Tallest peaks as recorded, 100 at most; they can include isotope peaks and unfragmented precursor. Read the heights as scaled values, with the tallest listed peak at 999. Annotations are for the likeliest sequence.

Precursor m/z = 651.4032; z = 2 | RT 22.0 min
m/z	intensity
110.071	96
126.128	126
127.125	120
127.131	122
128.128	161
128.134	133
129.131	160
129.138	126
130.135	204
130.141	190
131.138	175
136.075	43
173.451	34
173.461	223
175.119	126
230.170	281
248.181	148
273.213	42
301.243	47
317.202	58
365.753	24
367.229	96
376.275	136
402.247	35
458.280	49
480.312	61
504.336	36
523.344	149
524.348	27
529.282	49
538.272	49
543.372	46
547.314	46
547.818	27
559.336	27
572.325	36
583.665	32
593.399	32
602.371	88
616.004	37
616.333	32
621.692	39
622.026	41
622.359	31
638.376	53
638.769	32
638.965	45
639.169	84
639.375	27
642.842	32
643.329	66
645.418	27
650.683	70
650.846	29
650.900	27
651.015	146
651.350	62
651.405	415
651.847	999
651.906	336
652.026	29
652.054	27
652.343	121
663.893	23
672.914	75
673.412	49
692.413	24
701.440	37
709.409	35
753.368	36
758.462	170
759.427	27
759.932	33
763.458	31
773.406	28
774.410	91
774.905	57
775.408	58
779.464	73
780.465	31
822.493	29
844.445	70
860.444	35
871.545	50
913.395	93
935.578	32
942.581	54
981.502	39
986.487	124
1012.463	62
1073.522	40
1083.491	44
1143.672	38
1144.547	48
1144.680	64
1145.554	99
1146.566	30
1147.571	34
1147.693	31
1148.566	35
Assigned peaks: 110.071 [H immonium], 126.128 [reporter], 127.125 [reporter], 127.131 [reporter], 128.128 [reporter], 128.134 [reporter], 129.131 [reporter], 129.138 [reporter], 130.135 [reporter], 130.141 [reporter], 131.138 [reporter], 230.170 [intact tag], 367.229 [b1], 376.275 [y1], 480.312 [b2], 523.344 [y2], 524.348 [y2 M+1], 593.399 [b3], 638.376 [y3], 651.405 [precursor^2], 651.906 [precursor^2 M+1], 709.409 [y4], 779.464 [b5], 780.465 [b5 M+1], 822.493 [y5], 935.578 [y6]
Suggested sequence: [TMT6plex]-HILAN[Deamidated]FK[TMT6plex]
Chance of being right: 99%
Lower-ranked matches: none
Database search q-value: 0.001 | Observed mass: 1300.792 Da | Residues whose order the peaks leave open: none

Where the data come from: Species of origin: Homo sapiens. Recorded for this sample: material: sperm from semen; clinical group: normal. The digestion used trypsin. Spectra from Orbitrap Fusion, fragmentation method HCD.